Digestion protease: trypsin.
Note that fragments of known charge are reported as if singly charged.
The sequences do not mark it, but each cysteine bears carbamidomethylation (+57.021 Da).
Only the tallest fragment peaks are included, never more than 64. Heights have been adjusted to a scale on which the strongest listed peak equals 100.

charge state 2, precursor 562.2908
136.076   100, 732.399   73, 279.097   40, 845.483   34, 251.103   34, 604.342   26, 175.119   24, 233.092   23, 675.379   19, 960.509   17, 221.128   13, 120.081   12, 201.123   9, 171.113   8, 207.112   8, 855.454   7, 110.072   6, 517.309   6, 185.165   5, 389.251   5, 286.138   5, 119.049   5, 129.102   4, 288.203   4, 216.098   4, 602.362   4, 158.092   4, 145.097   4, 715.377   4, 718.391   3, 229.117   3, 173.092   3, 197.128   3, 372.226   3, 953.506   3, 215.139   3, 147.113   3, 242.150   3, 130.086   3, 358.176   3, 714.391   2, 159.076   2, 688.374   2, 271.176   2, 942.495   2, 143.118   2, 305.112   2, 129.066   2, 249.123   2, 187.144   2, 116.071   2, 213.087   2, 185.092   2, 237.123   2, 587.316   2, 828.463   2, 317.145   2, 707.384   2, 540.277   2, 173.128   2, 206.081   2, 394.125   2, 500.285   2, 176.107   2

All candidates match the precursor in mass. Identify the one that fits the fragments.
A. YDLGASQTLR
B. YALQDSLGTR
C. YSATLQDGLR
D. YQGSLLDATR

Answer: A
Counting the matched b and y ions gives 10 for A, 2 for B, 4 for C and 2 for D.

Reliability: very high
Matched peaks: 129.07 [int GA]; 136.08 [Imm-Y]; 143.12 [int LG-CO]; 158.09 [y1-NH3]; 159.08 [int AS]; 171.11 [int LG]; 175.12 [y1]; 187.14 [int TL-CO]; 197.13 [int TL-H2O]; 201.12 [int DL-CO]; 215.14 [int TL]; 216.10 [int SQ]; 229.12 [int DL]; 242.15 [int LGA]; 251.10 [a2]; 271.18 [y2-NH3]; 279.10 [b2]; 286.14 [int DLG]; 288.20 [y2]; 317.15 [int SQT]; 372.23 [y3-NH3]; 389.25 [y3]; 500.29 [y4-NH3]; 517.31 [y4]; 587.32 [y5-NH3]; 604.34 [y5]; 675.38 [y6]; 714.39 [y7-H2O]; 715.38 [y7-NH3]; 732.40 [y7]; 828.46 [y8-NH3]; 845.48 [y8]; 942.50 [y9-H2O]; 960.51 [y9]